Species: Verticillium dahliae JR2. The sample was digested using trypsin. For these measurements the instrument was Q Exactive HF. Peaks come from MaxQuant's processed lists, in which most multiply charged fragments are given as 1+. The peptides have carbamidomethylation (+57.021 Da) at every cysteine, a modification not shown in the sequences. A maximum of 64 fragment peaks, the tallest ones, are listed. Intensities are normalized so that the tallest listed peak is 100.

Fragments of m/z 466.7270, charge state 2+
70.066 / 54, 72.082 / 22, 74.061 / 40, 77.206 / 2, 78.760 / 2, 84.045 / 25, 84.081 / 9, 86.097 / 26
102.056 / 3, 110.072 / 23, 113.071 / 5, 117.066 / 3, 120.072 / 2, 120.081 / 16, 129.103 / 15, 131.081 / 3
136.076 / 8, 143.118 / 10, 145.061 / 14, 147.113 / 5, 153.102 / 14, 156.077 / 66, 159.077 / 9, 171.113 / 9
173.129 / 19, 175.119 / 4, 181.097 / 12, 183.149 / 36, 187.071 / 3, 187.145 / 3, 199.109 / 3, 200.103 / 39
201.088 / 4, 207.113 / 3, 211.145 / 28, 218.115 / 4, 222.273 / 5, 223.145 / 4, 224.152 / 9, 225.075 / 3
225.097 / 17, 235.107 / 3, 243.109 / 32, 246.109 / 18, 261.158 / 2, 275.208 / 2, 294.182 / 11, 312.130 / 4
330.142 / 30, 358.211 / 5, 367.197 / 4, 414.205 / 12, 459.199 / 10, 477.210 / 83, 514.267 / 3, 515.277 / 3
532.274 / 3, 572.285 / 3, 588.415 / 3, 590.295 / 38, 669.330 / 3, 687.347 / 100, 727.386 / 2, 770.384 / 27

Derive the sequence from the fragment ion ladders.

The precursor at m/z 466.7270, charge 2+, has a neutral mass of 931.439 Da.

y-ion ladder, read starting at the C-terminus, from H2O plus a proton (19.018):
y1 156.077: +137.059 = H
y2 243.109: +87.032 = S
y3 330.142: +87.033 = S
y4 477.210: +147.068 = F
y5 590.295: +113.085 = L/I
y6 687.347: +97.052 = P
Delta mass, final y ion to intact peptide (MH+): 245.10 = a mass that would fit M + N

The b ladder begins at 1.007 (a proton) and is read from the N-terminus:
b2 145.061: +144.054 = a mass that would fit G + S
b3 246.109: +101.048 = T

These singly charged ions give only part of the sequence: [gap 144.054]TPLFSSH. L = Leu or Ile.

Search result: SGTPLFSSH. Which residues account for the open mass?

The gap of 144.054 is SG, calculated 144.053.
Whole peptide: calculated 931.440 Da, measured 931.439.

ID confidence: confident, 99%
Labelled peaks:
70.066: P immonium
74.061: T immonium
86.097: L/I immonium
110.072: H immonium
117.066: a2
120.081: F immonium
131.081: internal-GT-CO
145.061: b2
156.077: y1
159.077: internal-GT
171.113: internal-TP-CO
181.097: internal-TP-H2O
183.149: internal-PL-CO
199.109: internal-TP
207.113: internal-FS-CO
211.145: internal-PL
218.115: a3
225.097: y2-H2O
235.107: internal-FS
243.109: y2
246.109: b3
261.158: internal-LF
312.130: y3-H2O
330.142: y3
358.211: internal-PLF
414.205: y8-H2O^2
459.199: y4-H2O
477.210: y4
532.274: internal-PLFSS
572.285: y5-H2O
590.295: y5
669.330: y6-H2O
687.347: y6
770.384: y7-H2O